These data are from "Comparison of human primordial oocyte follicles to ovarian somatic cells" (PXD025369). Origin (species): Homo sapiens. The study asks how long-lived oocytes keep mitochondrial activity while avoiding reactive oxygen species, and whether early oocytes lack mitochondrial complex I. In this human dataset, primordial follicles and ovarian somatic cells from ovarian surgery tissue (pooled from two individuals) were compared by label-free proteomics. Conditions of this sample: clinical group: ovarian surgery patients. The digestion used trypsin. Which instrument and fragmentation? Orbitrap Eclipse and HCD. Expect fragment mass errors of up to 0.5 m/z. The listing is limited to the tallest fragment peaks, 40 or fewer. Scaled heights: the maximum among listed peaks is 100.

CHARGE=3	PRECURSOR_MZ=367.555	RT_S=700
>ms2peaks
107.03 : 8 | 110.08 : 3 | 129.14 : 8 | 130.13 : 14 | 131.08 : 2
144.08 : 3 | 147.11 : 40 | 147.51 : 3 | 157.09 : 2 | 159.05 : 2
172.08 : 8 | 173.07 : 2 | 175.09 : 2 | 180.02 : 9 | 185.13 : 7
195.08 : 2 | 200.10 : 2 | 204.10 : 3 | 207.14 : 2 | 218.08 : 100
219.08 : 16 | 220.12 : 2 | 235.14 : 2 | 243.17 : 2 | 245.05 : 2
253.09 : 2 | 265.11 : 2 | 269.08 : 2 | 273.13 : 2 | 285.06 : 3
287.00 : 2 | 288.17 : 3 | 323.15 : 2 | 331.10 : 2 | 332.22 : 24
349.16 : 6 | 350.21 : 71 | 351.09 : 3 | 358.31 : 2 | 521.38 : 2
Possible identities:
* FALALFKYK [90%]
Modified residues: none; Chemical formula: C57H85N11O11; Calculated monoisotopic mass: 1099.6430 Da; Share of listed intensity explained: 40%; Bonds covered: 2 of 8; Protein match: TBC1 domain family member 2B (TBC1D2B, Q9UPU7); Residues: 863-871; Measured neutral mass: 1099.643 Da; Stretches of unproven order: F1-A4, L5-Y8
Annotation: 350.21 -> y5++, 147.11 -> y1, 332.22 -> b3 or b6++, 130.13 -> y1-NH3